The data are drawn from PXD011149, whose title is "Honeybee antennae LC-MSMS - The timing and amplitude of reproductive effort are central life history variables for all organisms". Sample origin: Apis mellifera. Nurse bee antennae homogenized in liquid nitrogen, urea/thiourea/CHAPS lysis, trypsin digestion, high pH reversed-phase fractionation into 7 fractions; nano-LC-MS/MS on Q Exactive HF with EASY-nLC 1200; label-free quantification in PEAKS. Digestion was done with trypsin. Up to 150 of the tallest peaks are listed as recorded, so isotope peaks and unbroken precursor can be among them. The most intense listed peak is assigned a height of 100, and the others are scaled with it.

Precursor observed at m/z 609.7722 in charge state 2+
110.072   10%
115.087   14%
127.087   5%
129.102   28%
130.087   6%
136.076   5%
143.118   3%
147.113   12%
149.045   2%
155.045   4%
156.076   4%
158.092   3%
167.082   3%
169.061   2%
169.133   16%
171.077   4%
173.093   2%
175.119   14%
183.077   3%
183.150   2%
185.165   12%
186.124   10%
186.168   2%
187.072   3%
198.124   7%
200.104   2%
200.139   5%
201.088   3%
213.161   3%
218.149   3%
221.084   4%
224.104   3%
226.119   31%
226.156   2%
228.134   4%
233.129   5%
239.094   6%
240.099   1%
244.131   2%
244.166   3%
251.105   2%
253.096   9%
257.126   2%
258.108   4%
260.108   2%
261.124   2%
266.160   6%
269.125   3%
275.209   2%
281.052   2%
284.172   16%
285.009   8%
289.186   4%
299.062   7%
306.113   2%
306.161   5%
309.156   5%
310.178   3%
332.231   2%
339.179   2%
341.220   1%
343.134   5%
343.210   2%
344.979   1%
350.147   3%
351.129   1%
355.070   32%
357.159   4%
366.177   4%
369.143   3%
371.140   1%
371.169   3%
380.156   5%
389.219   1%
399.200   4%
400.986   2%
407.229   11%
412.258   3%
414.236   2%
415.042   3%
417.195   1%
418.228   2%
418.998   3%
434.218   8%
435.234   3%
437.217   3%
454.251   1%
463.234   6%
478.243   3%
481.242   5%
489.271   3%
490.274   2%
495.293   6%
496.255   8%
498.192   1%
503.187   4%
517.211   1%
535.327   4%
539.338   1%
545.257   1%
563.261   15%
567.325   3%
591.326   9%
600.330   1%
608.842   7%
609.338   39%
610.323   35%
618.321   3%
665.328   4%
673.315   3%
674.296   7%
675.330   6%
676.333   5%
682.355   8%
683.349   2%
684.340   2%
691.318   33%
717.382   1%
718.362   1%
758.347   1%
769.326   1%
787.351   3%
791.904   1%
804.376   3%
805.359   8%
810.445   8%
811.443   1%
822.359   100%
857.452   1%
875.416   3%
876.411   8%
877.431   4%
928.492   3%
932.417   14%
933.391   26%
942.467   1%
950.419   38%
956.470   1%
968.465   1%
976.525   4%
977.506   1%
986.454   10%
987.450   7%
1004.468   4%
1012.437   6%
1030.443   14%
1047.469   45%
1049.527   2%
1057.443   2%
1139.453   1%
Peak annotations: 175.119 y(1) | 306.161 y(2) | 434.218 y(3) | 563.261 y(4) | 691.318 y(5) | 822.359 y(6) | 950.419 y(7) | 1047.469 y(8) | 269.125 b(3) | 158.092 y(1)-NH3 | 417.195 y(3)-NH3 | 673.315 y(5)-H2O | 674.296 y(5)-NH3 | 933.391 y(7)-NH3 | 1030.443 y(8)-NH3 | 155.045 b(2)-NH3 | 380.156 b(4)-NH3 | 357.159 int. PQM | 517.211 int. QMQE
First choice: GNPQMQEQMR
Confidence: near certain
Mods: none; Formula: C47H79N17O17S2; Calculated mass: 1217.5281 Da; Precursor mass error: +1.4 ppm; Intensity explained: 33%; Backbone bonds with an ion: 8 of 9; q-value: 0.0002; From protein: Ubiquilin-like protein (410054, A0A7M7GRK2); Location: 361-370; Taxon: Apis mellifera